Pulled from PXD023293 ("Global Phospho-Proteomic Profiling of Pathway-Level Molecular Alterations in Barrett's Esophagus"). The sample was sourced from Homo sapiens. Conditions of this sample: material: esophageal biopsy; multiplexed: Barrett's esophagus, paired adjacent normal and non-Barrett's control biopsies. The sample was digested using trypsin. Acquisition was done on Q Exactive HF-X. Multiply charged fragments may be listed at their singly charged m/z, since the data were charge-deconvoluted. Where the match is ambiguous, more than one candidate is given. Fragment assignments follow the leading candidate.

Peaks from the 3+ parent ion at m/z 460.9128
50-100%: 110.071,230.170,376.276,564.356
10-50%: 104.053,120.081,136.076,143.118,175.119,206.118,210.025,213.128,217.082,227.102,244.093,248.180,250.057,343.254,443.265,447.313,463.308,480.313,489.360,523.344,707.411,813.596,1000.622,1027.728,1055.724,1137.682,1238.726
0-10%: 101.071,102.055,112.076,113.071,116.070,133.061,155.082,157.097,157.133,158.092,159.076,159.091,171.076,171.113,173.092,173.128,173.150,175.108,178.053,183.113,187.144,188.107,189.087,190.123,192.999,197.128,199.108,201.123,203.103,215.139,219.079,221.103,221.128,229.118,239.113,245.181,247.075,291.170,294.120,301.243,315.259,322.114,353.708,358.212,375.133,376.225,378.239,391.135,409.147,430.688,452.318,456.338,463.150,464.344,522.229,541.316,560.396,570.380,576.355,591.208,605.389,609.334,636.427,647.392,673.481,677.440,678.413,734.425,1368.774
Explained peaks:
mz,ion
376.276,y1
463.308,y2
564.356,y3
677.440,y4
217.082,b2
463.150,b4
591.208,b5
189.087,a2
101.071,imm Q
104.053,imm M
230.170,cleaved tag
Rank 1: TDMDQIITSK(+229.16)
Reliability: 99%
Alternatives: none
Chemical formula: C55[13C]4H102N13[15N]O21S
Theoretical neutral mass: 1379.7169 Da
Precursor mass error: -0.3 ppm
Intensity explained: 26%
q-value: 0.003
Source protein: Protein Niban 2 (NIBAN2, Q96TA1)
Location: 307-316
Neutral mass: 1379.717 Da
Order taken from the database: T1-D2, M3-D4